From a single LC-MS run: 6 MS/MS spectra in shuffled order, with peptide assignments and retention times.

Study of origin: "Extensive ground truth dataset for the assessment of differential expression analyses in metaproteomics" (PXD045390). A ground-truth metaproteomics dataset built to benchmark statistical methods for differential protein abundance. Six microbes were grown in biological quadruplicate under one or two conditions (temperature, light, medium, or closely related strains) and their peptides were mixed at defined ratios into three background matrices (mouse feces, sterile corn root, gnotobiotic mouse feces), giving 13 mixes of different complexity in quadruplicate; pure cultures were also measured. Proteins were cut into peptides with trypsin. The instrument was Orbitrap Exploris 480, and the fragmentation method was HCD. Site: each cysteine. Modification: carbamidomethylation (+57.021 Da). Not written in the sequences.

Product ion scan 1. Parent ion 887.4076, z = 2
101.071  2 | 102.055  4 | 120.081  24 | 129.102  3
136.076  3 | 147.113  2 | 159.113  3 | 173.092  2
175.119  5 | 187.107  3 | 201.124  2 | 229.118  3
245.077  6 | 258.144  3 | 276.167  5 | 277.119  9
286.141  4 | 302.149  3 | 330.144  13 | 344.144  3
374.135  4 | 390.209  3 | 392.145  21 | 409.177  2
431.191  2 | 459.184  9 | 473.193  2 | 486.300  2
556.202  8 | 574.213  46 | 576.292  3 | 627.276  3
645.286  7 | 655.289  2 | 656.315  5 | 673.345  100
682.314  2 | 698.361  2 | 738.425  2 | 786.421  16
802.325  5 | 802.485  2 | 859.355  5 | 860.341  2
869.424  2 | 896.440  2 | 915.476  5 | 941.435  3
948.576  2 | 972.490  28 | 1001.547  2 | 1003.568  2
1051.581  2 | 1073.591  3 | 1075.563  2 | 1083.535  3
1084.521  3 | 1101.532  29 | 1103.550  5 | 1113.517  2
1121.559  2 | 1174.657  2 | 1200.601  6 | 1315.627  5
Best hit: (-17.03)-QAFEDVEGEIPWNTR - near certain, 99%
Fragment ions:
101.071  2 (imm Q) | 102.055  4 (imm E) | 120.081  24 (imm F) | 129.102  3 (?)
136.076  3 (?) | 147.113  2 (?) | 159.113  3 (?) | 173.092  2 (?)
175.119  5 (y1+) | 187.107  3 (?) | 201.124  2 (internal VE-CO) | 229.118  3 (internal VE)
245.077  6 (internal ED) | 258.144  3 (?) | 276.167  5 (y2+) | 277.119  9 (internal FE)
286.141  4 (internal VEG) | 302.149  3 (a3+) | 330.144  13 (b3+) | 344.144  3 (internal EDV)
374.135  4 (internal FED-H2O) | 390.209  3 (y3+) | 392.145  21 (internal FED) | 409.177  2 (?)
431.191  2 (a4+) | 459.184  9 (b4+) | 473.193  2 (?) | 486.300  2 (?)
556.202  8 (b5-H2O+) | 574.213  46 (b5+) | 576.292  3 (y4+) | 627.276  3 (?)
645.286  7 (?) | 655.289  2 (?) | 656.315  5 (y5-NH3+) | 673.345  100 (y5+)
682.314  2 (?) | 698.361  2 (?) | 738.425  2 (?) | 786.421  16 (y6+)
802.325  5 (b7+) | 802.485  2 (?) | 859.355  5 (b8+) | 860.341  2 (?)
869.424  2 (?) | 896.440  2 (?) | 915.476  5 (y7+) | 941.435  3 (?)
948.576  2 (?) | 972.490  28 (y8+) | 1001.547  2 (?) | 1003.568  2 (?)
1051.581  2 (?) | 1073.591  3 (?) | 1075.563  2 (?) | 1083.535  3 (y9-H2O+)
1084.521  3 (?) | 1101.532  29 (y9+) | 1103.550  5 (?) | 1113.517  2 (?)
1121.559  2 (?) | 1174.657  2 (?) | 1200.601  6 (y10+) | 1315.627  5 (y11+)
RT: 122.6 min

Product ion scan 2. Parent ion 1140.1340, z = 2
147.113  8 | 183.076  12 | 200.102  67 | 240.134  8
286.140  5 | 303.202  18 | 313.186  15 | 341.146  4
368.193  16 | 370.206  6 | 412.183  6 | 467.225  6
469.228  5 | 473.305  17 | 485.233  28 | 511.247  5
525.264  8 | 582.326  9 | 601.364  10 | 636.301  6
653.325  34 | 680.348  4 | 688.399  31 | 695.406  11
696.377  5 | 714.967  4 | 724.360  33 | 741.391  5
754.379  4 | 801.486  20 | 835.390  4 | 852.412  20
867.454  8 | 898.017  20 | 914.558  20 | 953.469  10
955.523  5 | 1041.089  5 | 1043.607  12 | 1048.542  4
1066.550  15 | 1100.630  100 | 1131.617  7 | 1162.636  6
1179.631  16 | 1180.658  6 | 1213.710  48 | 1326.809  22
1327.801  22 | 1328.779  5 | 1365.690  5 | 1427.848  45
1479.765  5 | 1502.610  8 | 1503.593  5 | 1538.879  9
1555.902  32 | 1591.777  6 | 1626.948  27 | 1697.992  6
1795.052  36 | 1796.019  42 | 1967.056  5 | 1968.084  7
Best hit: AQLGDPAAQTLIGEILSQGLGVK - near certain, 99%
Fragment ions:
147.113  8 (y1+) | 183.076  12 (b2-NH3+) | 200.102  67 (b2+) | 240.134  8 (internal PAA)
286.140  5 (internal LGD) | 303.202  18 (y3+) | 313.186  15 (b3+) | 341.146  4 (internal GDPA)
368.193  16 (internal PAAQ) | 370.206  6 (b4+) | 412.183  6 (?) | 467.225  6 (b5-H2O+)
469.228  5 (?) | 473.305  17 (y5+) | 485.233  28 (b5+) | 511.247  5 (?)
525.264  8 (?) | 582.326  9 (internal PAAQTL) | 601.364  10 (y6+) | 636.301  6 (b7-NH3+)
653.325  34 (b7+) | 680.348  4 (?) | 688.399  31 (y7+) | 695.406  11 (?)
696.377  5 (?) | 714.967  4 (?) | 724.360  33 (b8+) | 741.391  5 (?)
754.379  4 (?) | 801.486  20 (y8+) | 835.390  4 (b9-NH3+) | 852.412  20 (b9+)
867.454  8 (?) | 898.017  20 (y18++) | 914.558  20 (y9+) | 953.469  10 (b10+)
955.523  5 (y19++) | 1041.089  5 (?) | 1043.607  12 (y10+) | 1048.542  4 (b11-H2O+)
1066.550  15 (b11+) | 1100.630  100 (y11+) | 1131.617  7 (parent-NH3++) | 1162.636  6 (?)
1179.631  16 (b12+) | 1180.658  6 (?) | 1213.710  48 (y12+) | 1326.809  22 (y13+)
1327.801  22 (y13+ iso1) | 1328.779  5 (?) | 1365.690  5 (b14+) | 1427.848  45 (y14+)
1479.765  5 (?) | 1502.610  8 (?) | 1503.593  5 (?) | 1538.879  9 (y15-NH3+)
1555.902  32 (y15+) | 1591.777  6 (?) | 1626.948  27 (y16+) | 1697.992  6 (y17+)
1795.052  36 (y18+) | 1796.019  42 (?) | 1967.056  5 (y20+) | 1968.084  7 (?)
RT: 129.6 min

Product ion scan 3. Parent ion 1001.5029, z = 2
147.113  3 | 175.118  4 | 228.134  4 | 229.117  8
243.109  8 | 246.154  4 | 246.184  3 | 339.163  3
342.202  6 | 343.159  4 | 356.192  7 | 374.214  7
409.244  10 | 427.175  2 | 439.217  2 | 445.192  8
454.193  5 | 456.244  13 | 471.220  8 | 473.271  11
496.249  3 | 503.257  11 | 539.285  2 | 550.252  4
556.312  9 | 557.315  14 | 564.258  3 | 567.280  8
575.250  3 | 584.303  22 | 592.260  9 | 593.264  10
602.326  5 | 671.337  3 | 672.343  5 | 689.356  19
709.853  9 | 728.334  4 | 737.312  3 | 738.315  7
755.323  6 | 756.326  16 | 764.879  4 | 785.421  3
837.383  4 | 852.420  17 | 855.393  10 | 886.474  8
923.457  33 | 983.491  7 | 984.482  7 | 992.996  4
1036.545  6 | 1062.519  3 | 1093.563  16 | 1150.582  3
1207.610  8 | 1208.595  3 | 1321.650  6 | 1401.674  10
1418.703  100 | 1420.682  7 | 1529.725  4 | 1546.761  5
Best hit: LDLNQPNNGIAYSVEQAR - near certain, 99%
Fragment ions:
147.113  3 (?) | 175.118  4 (y1+) | 228.134  4 (internal LN) | 229.117  8 (b2+)
243.109  8 (internal NQ) | 246.154  4 (y2+) | 246.184  3 (?) | 339.163  3 (?)
342.202  6 (b3+) | 343.159  4 (internal DLN) | 356.192  7 (internal LNQ) | 374.214  7 (y3+)
409.244  10 (?) | 427.175  2 (?) | 439.217  2 (b4-NH3+) | 445.192  8 (?)
454.193  5 (?) | 456.244  13 (b4+) | 471.220  8 (internal DLNQ) | 473.271  11 (?)
496.249  3 (internal PNNGI) | 503.257  11 (y4+) | 539.285  2 (?) | 550.252  4 (?)
556.312  9 (a5+) | 557.315  14 (?) | 564.258  3 (?) | 567.280  8 (b5-NH3+)
575.250  3 (?) | 584.303  22 (b5+) | 592.260  9 (?) | 593.264  10 (?)
602.326  5 (y5+) | 671.337  3 (?) | 672.343  5 (?) | 689.356  19 (y6+)
709.853  9 (y13++) | 728.334  4 (?) | 737.312  3 (?) | 738.315  7 (?)
755.323  6 (?) | 756.326  16 (?) | 764.879  4 (y14-H2O++) | 785.421  3 (?)
837.383  4 (?) | 852.420  17 (y7+) | 855.393  10 (?) | 886.474  8 (?)
923.457  33 (y8+) | 983.491  7 (?) | 984.482  7 (?) | 992.996  4 (parent-NH3++)
1036.545  6 (y9+) | 1062.519  3 (b10-NH3+) | 1093.563  16 (y10+) | 1150.582  3 (b11+)
1207.610  8 (y11+) | 1208.595  3 (?) | 1321.650  6 (y12+) | 1401.674  10 (y13-NH3+)
1418.703  100 (y13+) | 1420.682  7 (?) | 1529.725  4 (y14-NH3+) | 1546.761  5 (y14+)
RT: 87.3 min

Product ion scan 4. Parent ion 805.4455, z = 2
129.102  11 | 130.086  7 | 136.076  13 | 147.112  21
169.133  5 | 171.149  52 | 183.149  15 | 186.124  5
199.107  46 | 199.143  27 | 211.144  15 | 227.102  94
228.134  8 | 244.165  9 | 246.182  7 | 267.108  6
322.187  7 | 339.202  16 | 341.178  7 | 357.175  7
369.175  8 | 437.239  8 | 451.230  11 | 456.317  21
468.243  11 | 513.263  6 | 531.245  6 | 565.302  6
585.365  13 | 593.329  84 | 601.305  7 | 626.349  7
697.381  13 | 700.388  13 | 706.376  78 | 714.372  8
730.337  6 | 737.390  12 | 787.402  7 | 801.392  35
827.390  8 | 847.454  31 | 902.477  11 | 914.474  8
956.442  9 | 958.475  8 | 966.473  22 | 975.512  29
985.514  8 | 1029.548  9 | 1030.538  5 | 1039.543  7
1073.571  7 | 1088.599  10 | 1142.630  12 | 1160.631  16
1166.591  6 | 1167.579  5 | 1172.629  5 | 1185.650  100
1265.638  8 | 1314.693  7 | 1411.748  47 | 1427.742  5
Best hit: VVPEPLQFDEPLVK - near certain, 99%
Fragment ions:
129.102  11 (y1-H2O+) | 130.086  7 (y1-NH3+) | 136.076  13 (?) | 147.112  21 (y1+)
169.133  5 (?) | 171.149  52 (a2+) | 183.149  15 (internal PL-CO) | 186.124  5 (?)
199.107  46 (internal PE-CO) | 199.143  27 (b2+) | 211.144  15 (internal PL) | 227.102  94 (internal PE)
228.134  8 (?) | 244.165  9 (?) | 246.182  7 (y2+) | 267.108  6 (?)
322.187  7 (?) | 339.202  16 (internal PLQ) | 341.178  7 (?) | 357.175  7 (?)
369.175  8 (?) | 437.239  8 (internal PEPL) | 451.230  11 (?) | 456.317  21 (y4+)
468.243  11 (internal EPLQ) | 513.263  6 (?) | 531.245  6 (?) | 565.302  6 (?)
585.365  13 (y5+) | 593.329  84 (y10++) | 601.305  7 (?) | 626.349  7 (?)
697.381  13 (?) | 700.388  13 (y6+) | 706.376  78 (y12++) | 714.372  8 (?)
730.337  6 (internal PLQFDE) | 737.390  12 (?) | 787.402  7 (?) | 801.392  35 (?)
827.390  8 (?) | 847.454  31 (y7+) | 902.477  11 (?) | 914.474  8 (?)
956.442  9 (?) | 958.475  8 (?) | 966.473  22 (?) | 975.512  29 (y8+)
985.514  8 (?) | 1029.548  9 (?) | 1030.538  5 (?) | 1039.543  7 (?)
1073.571  7 (?) | 1088.599  10 (y9+) | 1142.630  12 (?) | 1160.631  16 (?)
1166.591  6 (?) | 1167.579  5 (?) | 1172.629  5 (?) | 1185.650  100 (y10+)
1265.638  8 (?) | 1314.693  7 (y11+) | 1411.748  47 (y12+) | 1427.742  5 (?)
RT: 108.0 min

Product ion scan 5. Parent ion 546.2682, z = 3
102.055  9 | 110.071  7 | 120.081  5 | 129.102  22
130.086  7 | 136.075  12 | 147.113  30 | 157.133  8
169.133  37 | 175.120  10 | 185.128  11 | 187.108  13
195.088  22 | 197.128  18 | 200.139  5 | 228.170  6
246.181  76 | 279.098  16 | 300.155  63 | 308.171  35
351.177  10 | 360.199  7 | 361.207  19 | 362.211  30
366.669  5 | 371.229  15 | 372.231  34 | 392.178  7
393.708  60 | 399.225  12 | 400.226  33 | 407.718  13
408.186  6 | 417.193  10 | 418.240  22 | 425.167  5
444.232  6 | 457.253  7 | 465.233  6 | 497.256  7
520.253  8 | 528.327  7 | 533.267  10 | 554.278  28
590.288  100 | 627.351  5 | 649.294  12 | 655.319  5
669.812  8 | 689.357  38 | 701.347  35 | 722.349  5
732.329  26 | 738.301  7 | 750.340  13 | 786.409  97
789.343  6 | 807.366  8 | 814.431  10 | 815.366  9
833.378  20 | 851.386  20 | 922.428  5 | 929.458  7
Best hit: GHLPDETTPVGDSVGR - near certain, 99%
Fragment ions:
102.055  9 (imm E) | 110.071  7 (imm H) | 120.081  5 (?) | 129.102  22 (?)
130.086  7 (?) | 136.075  12 (?) | 147.113  30 (?) | 157.133  8 (?)
169.133  37 (internal PV-CO) | 175.120  10 (y1+) | 185.128  11 (?) | 187.108  13 (internal SV)
195.088  22 (b2+) | 197.128  18 (internal PV) | 200.139  5 (?) | 228.170  6 (?)
246.181  76 (?) | 279.098  16 (?) | 300.155  63 (internal TTP) | 308.171  35 (b3+)
351.177  10 (?) | 360.199  7 (?) | 361.207  19 (?) | 362.211  30 (?)
366.669  5 (b7-H2O++) | 371.229  15 (?) | 372.231  34 (?) | 392.178  7 (?)
393.708  60 (y8++) | 399.225  12 (internal TTPV) | 400.226  33 (y4-H2O+) | 407.718  13 (?)
408.186  6 (?) | 417.193  10 (b8-H2O++) | 418.240  22 (y4+) | 425.167  5 (?)
444.232  6 (y9++) | 457.253  7 (?) | 465.233  6 (?) | 497.256  7 (?)
520.253  8 (b5+) | 528.327  7 (?) | 533.267  10 (y5+) | 554.278  28 (?)
590.288  100 (y6+) | 627.351  5 (?) | 649.294  12 (b6+) | 655.319  5 (?)
669.812  8 (?) | 689.357  38 (y7+) | 701.347  35 (?) | 722.349  5 (a7+)
732.329  26 (b7-H2O+) | 738.301  7 (?) | 750.340  13 (b7+) | 786.409  97 (y8+)
789.343  6 (?) | 807.366  8 (?) | 814.431  10 (?) | 815.366  9 (?)
833.378  20 (b8-H2O+) | 851.386  20 (b8+) | 922.428  5 (?) | 929.458  7 (?)
Likely also present: YDIFGHGGAR/2 at m/z 546.76, with 279.10 = b2+ | 360.20 = y4+ | 392.18 = b3+ | 497.26 = y5+ | 554.28 = y6+ | 701.35 = y7+ | 814.43 = y8+ | 929.46 = y9+
RT: 54.6 min

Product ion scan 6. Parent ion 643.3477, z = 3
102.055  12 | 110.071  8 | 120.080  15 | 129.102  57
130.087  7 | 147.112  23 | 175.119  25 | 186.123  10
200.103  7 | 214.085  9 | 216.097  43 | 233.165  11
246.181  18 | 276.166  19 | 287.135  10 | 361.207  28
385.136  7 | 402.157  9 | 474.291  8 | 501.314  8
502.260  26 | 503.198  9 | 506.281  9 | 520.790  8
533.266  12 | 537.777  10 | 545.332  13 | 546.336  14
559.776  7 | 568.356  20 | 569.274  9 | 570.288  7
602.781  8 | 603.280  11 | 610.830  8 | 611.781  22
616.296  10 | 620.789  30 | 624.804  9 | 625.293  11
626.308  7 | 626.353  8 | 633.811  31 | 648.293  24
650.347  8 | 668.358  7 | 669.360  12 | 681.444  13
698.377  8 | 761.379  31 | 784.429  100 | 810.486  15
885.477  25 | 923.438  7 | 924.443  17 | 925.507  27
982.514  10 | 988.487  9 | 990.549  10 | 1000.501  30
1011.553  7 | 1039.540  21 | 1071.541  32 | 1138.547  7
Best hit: RQIGILEDGGKIDQETR - near certain, 99%
Fragment ions:
102.055  12 (imm E) | 110.071  8 (?) | 120.080  15 (?) | 129.102  57 (?)
130.087  7 (?) | 147.112  23 (?) | 175.119  25 (y1+) | 186.123  10 (?)
200.103  7 (?) | 214.085  9 (?) | 216.097  43 (?) | 233.165  11 (?)
246.181  18 (?) | 276.166  19 (y2+) | 287.135  10 (?) | 361.207  28 (?)
385.136  7 (?) | 402.157  9 (?) | 474.291  8 (?) | 501.314  8 (?)
502.260  26 (y9++) | 503.198  9 (?) | 506.281  9 (?) | 520.790  8 (?)
533.266  12 (y4+) | 537.777  10 (?) | 545.332  13 (?) | 546.336  14 (?)
559.776  7 (y10++) | 568.356  20 (b5+) | 569.274  9 (?) | 570.288  7 (?)
602.781  8 (?) | 603.280  11 (?) | 610.830  8 (?) | 611.781  22 (?)
616.296  10 (?) | 620.789  30 (?) | 624.804  9 (?) | 625.293  11 (?)
626.308  7 (?) | 626.353  8 (?) | 633.811  31 (?) | 648.293  24 (y5+)
650.347  8 (?) | 668.358  7 (?) | 669.360  12 (?) | 681.444  13 (b6+)
698.377  8 (b13++) | 761.379  31 (y6+) | 784.429  100 (?) | 810.486  15 (b7+)
885.477  25 (?) | 923.438  7 (?) | 924.443  17 (?) | 925.507  27 (b8+)
982.514  10 (b9+) | 988.487  9 (?) | 990.549  10 (?) | 1000.501  30 (?)
1011.553  7 (a10+) | 1039.540  21 (b10+) | 1071.541  32 (?) | 1138.547  7 (?)
Likely also present: TNADTPADALAAR/2 at m/z 643.82, with 216.10 = b2+ | 287.14 = b3+ | 501.31 = y5+ | 784.43 = y8+ | 885.48 = y9+ | 1000.50 = y10+ | 1071.54 = y11+
RT: 57.8 min